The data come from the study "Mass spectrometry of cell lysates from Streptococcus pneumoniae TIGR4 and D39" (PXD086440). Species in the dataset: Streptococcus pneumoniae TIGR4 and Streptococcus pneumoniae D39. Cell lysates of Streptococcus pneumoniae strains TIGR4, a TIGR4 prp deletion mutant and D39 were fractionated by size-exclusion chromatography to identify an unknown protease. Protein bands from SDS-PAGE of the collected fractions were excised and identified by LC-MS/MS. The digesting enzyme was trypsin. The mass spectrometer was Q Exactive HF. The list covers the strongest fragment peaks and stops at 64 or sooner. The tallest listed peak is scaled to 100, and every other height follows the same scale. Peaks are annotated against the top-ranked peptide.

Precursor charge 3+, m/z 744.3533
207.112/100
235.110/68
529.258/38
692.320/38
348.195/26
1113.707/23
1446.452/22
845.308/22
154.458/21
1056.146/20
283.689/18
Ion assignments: 529.258 y4 | 692.320 y5 +Y | 235.110 b2 +AY | 348.195 b3 +L | 207.112 a2
Possible identities:
1. AYLAGASAQYESEVVYHNMK (confidence 0.60)
Precursor neutral mass: 2230.038 Da